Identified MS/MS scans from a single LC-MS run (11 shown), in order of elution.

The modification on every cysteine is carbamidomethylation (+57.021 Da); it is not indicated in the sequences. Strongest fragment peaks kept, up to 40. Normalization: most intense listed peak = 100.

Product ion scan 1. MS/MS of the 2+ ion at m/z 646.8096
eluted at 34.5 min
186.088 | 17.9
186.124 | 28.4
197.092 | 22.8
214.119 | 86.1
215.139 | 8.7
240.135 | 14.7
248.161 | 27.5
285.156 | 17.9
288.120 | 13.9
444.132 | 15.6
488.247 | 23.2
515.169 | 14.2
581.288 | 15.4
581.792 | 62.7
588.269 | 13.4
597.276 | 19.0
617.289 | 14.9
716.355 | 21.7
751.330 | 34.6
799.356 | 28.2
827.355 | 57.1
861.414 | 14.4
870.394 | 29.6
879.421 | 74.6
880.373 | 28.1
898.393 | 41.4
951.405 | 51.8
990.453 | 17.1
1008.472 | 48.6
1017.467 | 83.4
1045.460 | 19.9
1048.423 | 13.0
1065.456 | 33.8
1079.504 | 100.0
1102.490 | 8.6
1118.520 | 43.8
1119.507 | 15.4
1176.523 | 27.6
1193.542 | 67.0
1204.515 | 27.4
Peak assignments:
186.088,internal-NA
186.124,a2+
197.092,b2-NH3+
214.119,b2+
248.161,y2+
285.156,b3+
588.269,y10-H2O++
597.276,y10++
617.289,y5+
716.355,y6+
799.356,a7+
827.355,b7+
861.414,y7-H2O+
870.394,a8+
879.421,y7+
880.373,b8-H2O+
898.393,b8+
990.453,y8-H2O+
1008.472,y8+
1017.467,a9+
1045.460,b9+
1079.504,y9+
1176.523,y10-NH3+
1193.542,y10+
Ranked matches:
- VNAEYVEAFTK, carrying a sodium ion in place of a proton (+21.982 Da) at an undetermined site (fairly high)

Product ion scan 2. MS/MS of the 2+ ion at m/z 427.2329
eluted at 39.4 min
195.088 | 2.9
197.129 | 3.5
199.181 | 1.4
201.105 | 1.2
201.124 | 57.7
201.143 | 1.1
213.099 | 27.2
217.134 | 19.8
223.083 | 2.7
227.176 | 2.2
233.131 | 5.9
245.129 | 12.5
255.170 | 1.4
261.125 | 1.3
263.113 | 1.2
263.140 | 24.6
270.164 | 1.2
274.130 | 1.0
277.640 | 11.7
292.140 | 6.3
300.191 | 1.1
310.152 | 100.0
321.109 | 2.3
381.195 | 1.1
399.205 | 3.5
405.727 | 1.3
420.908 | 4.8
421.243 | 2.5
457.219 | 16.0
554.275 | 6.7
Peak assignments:
195.088,y2-H2O+
197.129,internal-VP
201.124,b2+
213.099,y2+
217.134,internal-PF-CO
245.129,internal-PF
277.640,y5++
292.140,y3-H2O+
300.191,b3+
310.152,y3+
399.205,internal-PFPG
457.219,y4+
554.275,y5+
Ranked matches:
- SLVPFPGH (high)

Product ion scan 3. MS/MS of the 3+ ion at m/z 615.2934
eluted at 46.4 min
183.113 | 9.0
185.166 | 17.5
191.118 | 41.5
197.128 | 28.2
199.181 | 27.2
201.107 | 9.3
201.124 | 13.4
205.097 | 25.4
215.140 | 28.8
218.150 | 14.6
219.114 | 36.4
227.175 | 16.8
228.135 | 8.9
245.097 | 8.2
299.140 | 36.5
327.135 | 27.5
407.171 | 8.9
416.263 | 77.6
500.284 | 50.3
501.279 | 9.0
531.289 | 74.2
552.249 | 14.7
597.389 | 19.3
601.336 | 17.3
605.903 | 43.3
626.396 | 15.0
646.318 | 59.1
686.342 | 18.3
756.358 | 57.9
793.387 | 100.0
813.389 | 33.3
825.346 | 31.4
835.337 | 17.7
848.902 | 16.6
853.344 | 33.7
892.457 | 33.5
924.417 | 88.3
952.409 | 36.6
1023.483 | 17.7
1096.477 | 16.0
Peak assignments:
191.118,a2+
219.114,b2+
416.263,y3+
531.289,y4+
646.318,y5+
756.358,y13++
793.387,y6+
813.389,y14++
835.337,b8-H2O+
848.902,y15++
853.344,b8+
892.457,y7+
924.417,a9+
952.409,b9+
Ranked matches:
- FANPQEGSVVFDDQIR, carrying a sodium ion in place of a proton (+21.982 Da) at an undetermined site (fairly high)

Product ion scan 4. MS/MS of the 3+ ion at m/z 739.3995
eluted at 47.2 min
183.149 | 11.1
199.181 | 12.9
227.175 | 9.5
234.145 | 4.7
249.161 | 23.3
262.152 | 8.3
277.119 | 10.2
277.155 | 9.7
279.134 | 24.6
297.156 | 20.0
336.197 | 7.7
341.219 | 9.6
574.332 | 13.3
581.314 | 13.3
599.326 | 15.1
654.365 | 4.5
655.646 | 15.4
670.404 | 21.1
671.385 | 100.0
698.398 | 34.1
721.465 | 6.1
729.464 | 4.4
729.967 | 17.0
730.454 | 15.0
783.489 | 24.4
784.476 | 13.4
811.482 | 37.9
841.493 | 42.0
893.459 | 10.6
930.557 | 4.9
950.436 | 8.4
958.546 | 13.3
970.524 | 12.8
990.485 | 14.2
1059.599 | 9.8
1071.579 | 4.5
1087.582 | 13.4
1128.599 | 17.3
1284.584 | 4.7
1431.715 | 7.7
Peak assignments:
262.152,y2+
277.119,internal-FE
297.156,internal-PAQ
336.197,y6++
574.332,y5+
581.314,b6-H2O+
599.326,b6+
654.365,y6-NH3+
670.404,a7+
671.385,y6+
698.398,b7+
783.489,a8+
784.476,y7+
811.482,b8+
841.493,y8+
930.557,a9+
958.546,b9+
970.524,y9+
1059.599,a10+
1071.579,y10+
1087.582,b10+
1128.599,y11+
1431.715,b14+
Ranked matches:
- RVAGQSVIFEGTEGLPAQISR with an M+1 precursor (high)

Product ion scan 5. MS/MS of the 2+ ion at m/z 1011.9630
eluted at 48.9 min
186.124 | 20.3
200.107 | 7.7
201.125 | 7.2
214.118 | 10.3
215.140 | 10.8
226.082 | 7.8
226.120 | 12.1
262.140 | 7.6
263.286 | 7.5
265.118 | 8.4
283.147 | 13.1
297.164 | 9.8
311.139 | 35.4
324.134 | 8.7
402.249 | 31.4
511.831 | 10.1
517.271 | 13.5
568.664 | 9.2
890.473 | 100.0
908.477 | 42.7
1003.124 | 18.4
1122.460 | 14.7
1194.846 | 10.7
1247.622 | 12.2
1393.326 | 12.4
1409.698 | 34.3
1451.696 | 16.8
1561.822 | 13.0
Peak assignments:
186.124,a2+
214.118,b2+
311.139,b3-NH3+
402.249,y3+
517.271,y4+
890.473,y7+
1247.622,y10+
1451.696,y12+
Ranked matches:
- NVNEDGFENNPYLDQVR (fairly high)

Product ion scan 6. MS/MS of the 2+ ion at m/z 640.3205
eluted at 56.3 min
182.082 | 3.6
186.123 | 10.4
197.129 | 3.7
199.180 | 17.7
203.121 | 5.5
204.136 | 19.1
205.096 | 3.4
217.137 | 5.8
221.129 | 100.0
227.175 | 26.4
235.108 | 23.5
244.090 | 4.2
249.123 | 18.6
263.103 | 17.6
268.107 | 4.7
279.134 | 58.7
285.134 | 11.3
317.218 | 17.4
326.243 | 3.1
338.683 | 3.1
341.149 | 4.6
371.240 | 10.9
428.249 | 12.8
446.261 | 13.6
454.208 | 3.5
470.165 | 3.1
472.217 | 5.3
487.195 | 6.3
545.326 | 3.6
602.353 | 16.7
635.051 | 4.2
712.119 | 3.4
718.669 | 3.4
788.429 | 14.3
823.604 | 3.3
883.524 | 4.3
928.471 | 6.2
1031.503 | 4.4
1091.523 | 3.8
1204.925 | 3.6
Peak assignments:
186.123,y2-H2O+
204.136,y2+
221.129,a2+
235.108,internal-FD-CO
244.090,internal-DQ
249.123,b2+
263.103,internal-FD
317.218,y3+
428.249,y4-H2O+
446.261,y4+
472.217,internal-WGVE
487.195,internal-DQWG
545.326,y5+
602.353,y6+
788.429,y7+
1031.503,y9+
Ranked matches:
- TFDQWGVELGK (high)

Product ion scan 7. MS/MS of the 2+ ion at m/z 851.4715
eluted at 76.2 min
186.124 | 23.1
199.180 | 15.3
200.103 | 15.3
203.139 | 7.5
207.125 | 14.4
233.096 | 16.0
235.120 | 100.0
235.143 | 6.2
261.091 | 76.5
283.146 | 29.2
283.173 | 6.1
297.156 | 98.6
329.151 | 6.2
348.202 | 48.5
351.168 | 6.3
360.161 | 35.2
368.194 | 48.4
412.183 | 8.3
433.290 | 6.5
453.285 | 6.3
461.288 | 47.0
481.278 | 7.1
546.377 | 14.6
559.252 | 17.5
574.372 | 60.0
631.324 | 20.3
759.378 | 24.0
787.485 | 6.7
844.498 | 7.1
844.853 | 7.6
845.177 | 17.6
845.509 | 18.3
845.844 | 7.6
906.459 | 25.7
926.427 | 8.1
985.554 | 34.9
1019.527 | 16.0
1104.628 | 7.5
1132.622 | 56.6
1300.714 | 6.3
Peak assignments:
199.180,a2+
203.139,y2+
297.156,internal-PAQ
348.202,internal-LPH
368.194,internal-PAQA
412.183,internal-PADQ
461.288,b4+
481.278,internal-PAQAL
546.377,a5+
559.252,internal-PADQF
574.372,b5+
631.324,internal-PHIPAD
985.554,b9+
1104.628,a10+
1132.622,b10+
1300.714,b12+
Ranked matches:
- LLPHIPADQFPAQALA (fairly high)

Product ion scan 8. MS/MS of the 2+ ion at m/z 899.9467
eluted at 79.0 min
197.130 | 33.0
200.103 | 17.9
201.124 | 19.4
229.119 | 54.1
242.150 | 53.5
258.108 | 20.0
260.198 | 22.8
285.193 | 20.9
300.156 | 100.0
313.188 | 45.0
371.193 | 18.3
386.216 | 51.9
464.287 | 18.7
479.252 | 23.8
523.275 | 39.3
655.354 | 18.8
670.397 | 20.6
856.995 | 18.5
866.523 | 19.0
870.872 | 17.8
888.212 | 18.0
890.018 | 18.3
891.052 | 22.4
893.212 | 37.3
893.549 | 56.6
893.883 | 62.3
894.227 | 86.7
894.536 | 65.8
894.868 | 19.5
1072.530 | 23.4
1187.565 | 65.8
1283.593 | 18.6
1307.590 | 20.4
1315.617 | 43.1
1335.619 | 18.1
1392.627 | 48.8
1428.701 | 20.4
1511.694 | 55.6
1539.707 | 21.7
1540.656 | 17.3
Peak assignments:
201.124,a2+
229.119,b2+
242.150,internal-VAA
258.108,internal-DAA
260.198,y2+
300.156,b3+
313.188,internal-ALQ
371.193,b4+
464.287,y4+
1072.530,y10+
1187.565,y11+
1315.617,y12+
1392.627,b14+
1428.701,y13+
1511.694,a15+
1539.707,b15+
Ranked matches:
- LDAALQDEVAASEGFLK with a sodium ion in place of a proton (+21.982 Da); the site is not settled (fairly high)

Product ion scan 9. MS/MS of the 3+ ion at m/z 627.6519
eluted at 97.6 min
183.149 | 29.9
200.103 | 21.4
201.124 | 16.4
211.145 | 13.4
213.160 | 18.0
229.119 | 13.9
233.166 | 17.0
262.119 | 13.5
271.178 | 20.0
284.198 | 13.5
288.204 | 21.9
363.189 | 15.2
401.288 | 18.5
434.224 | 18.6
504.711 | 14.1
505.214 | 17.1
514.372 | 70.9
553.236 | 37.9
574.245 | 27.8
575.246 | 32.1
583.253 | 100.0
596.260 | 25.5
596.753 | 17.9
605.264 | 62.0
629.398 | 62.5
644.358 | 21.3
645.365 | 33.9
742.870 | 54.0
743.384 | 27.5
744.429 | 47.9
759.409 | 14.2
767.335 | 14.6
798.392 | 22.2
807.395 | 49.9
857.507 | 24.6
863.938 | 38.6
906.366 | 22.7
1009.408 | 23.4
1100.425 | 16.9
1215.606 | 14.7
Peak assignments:
271.178,y2-NH3+
288.204,y2+
401.288,y3+
514.372,y4+
629.398,y5+
742.870,y12++
744.429,y6+
798.392,y13-H2O++
807.395,y13++
857.507,y7+
863.938,y14++
Ranked matches:
- GPIEFSNQELDDLIIR plus a sodium ion in place of a proton (+21.982 Da), site not determined (fairly high)

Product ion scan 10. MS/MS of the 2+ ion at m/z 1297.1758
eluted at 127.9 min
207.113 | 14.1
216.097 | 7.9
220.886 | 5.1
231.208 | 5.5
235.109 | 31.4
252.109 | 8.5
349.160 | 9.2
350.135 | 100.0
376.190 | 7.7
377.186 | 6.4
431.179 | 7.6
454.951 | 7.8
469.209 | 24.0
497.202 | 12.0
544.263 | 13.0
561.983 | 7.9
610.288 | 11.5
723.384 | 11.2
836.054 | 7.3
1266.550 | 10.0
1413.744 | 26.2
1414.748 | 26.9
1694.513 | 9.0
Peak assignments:
207.113,a2+
216.097,internal-NT
235.109,b2+
252.109,internal-HN
350.135,b3+
376.190,internal-DFI
469.209,a4+
497.202,b4+
610.288,b5+
723.384,b6+
1413.744,b13+
1414.748,b13+ isotope
Ranked matches:
- SFDFILNTVAAPHNLDDFTTLLK with an M+1 precursor (fairly high)

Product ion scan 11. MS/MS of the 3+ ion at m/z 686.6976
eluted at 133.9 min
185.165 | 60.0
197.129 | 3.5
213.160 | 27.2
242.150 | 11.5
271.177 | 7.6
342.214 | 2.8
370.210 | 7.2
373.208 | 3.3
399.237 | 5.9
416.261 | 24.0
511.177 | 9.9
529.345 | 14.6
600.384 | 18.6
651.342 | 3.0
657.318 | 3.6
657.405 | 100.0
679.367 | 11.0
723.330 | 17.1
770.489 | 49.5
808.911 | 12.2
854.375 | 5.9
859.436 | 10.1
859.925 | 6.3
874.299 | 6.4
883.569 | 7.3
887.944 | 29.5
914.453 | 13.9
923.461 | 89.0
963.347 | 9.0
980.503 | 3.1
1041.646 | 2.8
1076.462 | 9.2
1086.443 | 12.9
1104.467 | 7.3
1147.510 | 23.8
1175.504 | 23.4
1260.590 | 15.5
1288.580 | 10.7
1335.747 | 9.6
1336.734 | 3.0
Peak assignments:
185.165,a2+
213.160,b2+
242.150,internal-IAG
271.177,y2-NH3+
342.214,y3-NH3+
399.237,y4-NH3+
416.261,y4+
529.345,y5+
600.384,y6+
657.405,y7+
723.330,b8+
770.489,y8+
808.911,y16++
854.375,b9+
859.436,y17++
883.569,y9+
887.944,y18++
914.453,y19-H2O++
923.461,y19++
1041.646,y11+
1104.467,b11+
1147.510,a12+
1175.504,b12+
1260.590,a13+
1288.580,b13+
1335.747,y13+
Ranked matches:
- VIAGTGSDMYSAIIGAIGALR, carrying a sodium ion in place of a proton (+21.982 Da) at an undetermined site (fairly high)

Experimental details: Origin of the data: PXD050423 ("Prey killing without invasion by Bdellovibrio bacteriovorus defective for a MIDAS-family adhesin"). Sample details: organism: Escherichia coli prey with Bdellovibrio bacteriovorus predator; strain: B. bacteriovorus HD100 Δbd0875 on E. coli S17-1; material: empty bdelloplasts enriched by Percoll gradient; genotype: predator deletion of bd0875 (MIDAS adhesin). Digest: trypsin. Precursors were fragmented using HCD; instrument: Q Exactive.